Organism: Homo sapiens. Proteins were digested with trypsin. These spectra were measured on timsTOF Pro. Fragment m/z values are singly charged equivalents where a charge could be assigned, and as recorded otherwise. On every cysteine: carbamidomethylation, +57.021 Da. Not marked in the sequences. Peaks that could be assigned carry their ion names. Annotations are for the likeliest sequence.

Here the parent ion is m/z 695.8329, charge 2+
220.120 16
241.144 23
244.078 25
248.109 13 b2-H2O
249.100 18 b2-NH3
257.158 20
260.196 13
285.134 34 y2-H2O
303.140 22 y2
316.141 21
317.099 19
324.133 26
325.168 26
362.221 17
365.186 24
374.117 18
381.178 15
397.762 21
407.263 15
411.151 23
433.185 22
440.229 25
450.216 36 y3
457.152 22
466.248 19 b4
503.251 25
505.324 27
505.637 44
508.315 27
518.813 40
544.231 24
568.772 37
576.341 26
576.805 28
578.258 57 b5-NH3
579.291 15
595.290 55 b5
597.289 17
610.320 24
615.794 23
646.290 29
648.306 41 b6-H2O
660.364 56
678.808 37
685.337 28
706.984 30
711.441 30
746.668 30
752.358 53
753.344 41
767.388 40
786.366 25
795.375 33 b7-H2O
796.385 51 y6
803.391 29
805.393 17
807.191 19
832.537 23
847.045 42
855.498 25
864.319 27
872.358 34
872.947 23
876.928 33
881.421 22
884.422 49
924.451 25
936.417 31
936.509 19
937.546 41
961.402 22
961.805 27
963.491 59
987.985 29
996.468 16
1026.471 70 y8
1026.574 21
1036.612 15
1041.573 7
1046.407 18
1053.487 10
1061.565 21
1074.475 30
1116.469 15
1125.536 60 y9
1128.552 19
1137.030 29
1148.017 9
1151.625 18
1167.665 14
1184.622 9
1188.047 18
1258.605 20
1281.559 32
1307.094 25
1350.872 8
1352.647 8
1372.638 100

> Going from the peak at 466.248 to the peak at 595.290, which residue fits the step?
Delta = 129.042; match: glutamate (E) (residue mass 129.043).

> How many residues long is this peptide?
11 amino acid residues.

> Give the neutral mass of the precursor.
1389.651 Da, from (m/z − 1.00728) × 2.

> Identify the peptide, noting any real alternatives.
QHVTEAFQFHF (confidence 99%)

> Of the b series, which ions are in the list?
b4 and b5.

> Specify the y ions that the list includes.
y2, y3, y6, y8 and y9.